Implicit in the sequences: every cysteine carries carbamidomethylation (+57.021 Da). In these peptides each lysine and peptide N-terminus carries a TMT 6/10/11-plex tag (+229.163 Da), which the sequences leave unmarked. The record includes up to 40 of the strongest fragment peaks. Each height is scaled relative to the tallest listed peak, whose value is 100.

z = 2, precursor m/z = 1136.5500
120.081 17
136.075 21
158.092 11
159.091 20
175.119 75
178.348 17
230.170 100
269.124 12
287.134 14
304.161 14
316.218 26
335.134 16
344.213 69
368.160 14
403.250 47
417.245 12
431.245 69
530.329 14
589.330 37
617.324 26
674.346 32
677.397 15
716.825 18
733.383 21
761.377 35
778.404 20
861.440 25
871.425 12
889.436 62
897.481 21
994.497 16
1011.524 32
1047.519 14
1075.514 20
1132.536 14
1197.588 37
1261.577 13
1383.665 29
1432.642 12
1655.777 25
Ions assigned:
175.119,y1 +R
304.161,y2 +E
417.245,y3 +I
530.329,y4 +L
677.397,y5 +F
897.481,y7 +GY
1011.524,y8 +N
1197.588,y10 +GE
1383.665,y11 +W
1655.777,y14 +GSQ
344.213,b1 +N
431.245,b2 +S
617.324,b3 +W
674.346,b4 +G
761.377,b5 +S
889.436,b6 +Q
1075.514,b7 +W
1132.536,b8 +G
1261.577,b9 +E
1432.642,b11 +NG
158.092,y1-NH3
287.134,y2-NH3
994.497,y8-NH3
871.425,b6-H2O
316.218,a1
403.250,a2
589.330,a3
733.383,a5
861.440,a6
1047.519,a7
335.134,internal NGY
368.160,internal GYF
120.081,immonium F
136.075,immonium Y
159.091,immonium W
230.170,tag ion
Leading candidate: NSWGSQWGENGYFLIER 99%
Molecular formula: C101[13C]4H147N26[15N]O30; Calculated monoisotopic mass: 2271.0912 Da; Precursor mass error: -2.5 ppm; Explained intensity: 94%; Stretches of unproven order: none

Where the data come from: Organisms in this study: Homo sapiens and Mus musculus. Conditions of this sample: material: patient-derived xenograft tumor; clinical group: ER-positive breast cancer; fraction: 05. Enzyme: trypsin. Peptides were fragmented with HCD and the spectra were recorded on LTQ Orbitrap.